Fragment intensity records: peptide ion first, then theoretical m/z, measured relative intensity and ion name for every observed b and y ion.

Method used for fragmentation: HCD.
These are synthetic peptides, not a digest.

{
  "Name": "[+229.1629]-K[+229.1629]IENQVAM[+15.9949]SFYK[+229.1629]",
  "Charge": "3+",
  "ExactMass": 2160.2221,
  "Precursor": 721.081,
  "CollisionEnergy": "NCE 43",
  "peakList": {"294.218": [16, "b1 2+"],"350.760": [10, "b2 2+"],"376.276": [58, "y1"],"415.281": [39, "b3 2+"],"472.302": [51, "b4 2+"],"536.332": [100, "b5 2+"],"539.339": [41, "y2"],"585.866": [28, "b6 2+"],"587.428": [16, "b1"],"621.385": [19, "b7 2+"],"686.407": [18, "y3"],"700.512": [4, "b2"],"773.440": [18, "y4"],"943.598": [11, "b4"],"1071.656": [6, "b5"],"1170.725": [2, "b6"],"1241.762": [1, "b7"]}
}

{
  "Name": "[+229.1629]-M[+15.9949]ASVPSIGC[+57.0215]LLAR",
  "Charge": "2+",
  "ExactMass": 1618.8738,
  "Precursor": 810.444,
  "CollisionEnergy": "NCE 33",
  "peakList": {"175.119": [25, "y1"],"246.156": [4, "y2"],"359.240": [3, "y3"],"377.206": [19, "b1"],"448.243": [8, "b2"],"493.776": [3, "y9 2+"],"535.275": [17, "b3"],"634.343": [35, "b4"],"689.376": [7, "y6"],"802.460": [6, "y7"],"818.428": [4, "b6"],"889.492": [6, "y8"],"931.512": [3, "b7"],"986.545": [100, "y9"],"988.534": [4, "b8"],"1085.614": [15, "y10"],"1148.564": [3, "b9"],"1172.646": [24, "y11"],"1243.683": [36, "y12"],"1261.648": [3, "b10"]}
}

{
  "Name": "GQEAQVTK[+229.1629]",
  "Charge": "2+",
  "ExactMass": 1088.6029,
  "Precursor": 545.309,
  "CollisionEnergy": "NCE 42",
  "peakList": {"186.087": [56, "b2"],"315.130": [22, "b3"],"376.276": [42, "y1"],"386.167": [7, "b4"],"477.323": [100, "y2"],"576.392": [59, "y3"],"704.450": [19, "y4"],"775.488": [18, "y5"],"904.530": [7, "y6"]}
}